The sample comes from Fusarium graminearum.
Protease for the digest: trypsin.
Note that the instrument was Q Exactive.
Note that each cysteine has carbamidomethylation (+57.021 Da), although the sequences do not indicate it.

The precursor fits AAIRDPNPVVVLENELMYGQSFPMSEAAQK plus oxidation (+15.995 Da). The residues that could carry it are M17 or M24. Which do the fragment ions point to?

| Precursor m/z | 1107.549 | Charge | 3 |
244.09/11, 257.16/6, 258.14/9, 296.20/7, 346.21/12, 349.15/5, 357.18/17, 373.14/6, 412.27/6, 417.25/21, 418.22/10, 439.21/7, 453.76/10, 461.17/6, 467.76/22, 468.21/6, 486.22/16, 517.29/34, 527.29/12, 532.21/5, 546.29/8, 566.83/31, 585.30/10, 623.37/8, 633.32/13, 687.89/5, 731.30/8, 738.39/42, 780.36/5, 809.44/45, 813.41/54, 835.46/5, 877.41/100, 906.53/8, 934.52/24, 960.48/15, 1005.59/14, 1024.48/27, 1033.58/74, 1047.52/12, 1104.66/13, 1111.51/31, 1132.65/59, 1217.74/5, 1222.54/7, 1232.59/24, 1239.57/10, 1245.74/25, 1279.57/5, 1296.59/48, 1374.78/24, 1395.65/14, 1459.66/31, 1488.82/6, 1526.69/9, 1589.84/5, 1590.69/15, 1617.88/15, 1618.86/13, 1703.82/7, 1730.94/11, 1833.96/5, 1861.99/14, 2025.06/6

It sits on M24: AAIRDPNPVVVLENELMYGQSFPM[Oxidation]SEAAQK. Ion evidence (y8 at 877.41, y12 at 1296.59 and y13 at 1459.66) fits M24, not M17.

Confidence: very high
Ion assignments: 346.21 is y3; 417.25 is y4; 546.29 is y5; 633.32 is y6; 780.36 is y7; 877.41 is y8; 439.21 is y8^2+; 1024.48 is y9; 1111.51 is y10; 1239.57 is y11; 1296.59 is y12; 1459.66 is y13; 1590.69 is y14; 412.27 is b4; 527.29 is b5; 738.39 is b7; 418.22 is b8^2+; 934.52 is b9; 467.76 is b9^2+; 1033.58 is b10; 517.29 is b10^2+; 1132.65 is b11; 566.83 is b11^2+; 1245.74 is b12; 623.37 is b12^2+; 1374.78 is b13; 687.89 is b13^2+; 1488.82 is b14; 809.44 is b15^2+; 1730.94 is b16; 1861.99 is b17; 2025.06 is b18; 257.16 is y2-H2O; 258.14 is y2-NH3; 813.41 is y8-CH4SO; 960.48 is y9-CH4SO; 1047.52 is y10-CH4SO; 1222.54 is y11-NH3; 1232.59 is y12-CH4SO; 1279.57 is y12-NH3; 1395.65 is y13-CH4SO; 1526.69 is y14-CH4SO; 1005.59 is a10; 1104.66 is a11; 1217.74 is a12; 244.09 is internal EN; 296.20 is internal PVV; 349.15 is internal YGQ; 357.18 is internal LEN; 373.14 is internal ENE; 461.17 is internal PM[Oxidation]SE; 486.22 is internal LENE; 532.21 is internal PM[Oxidation]SEA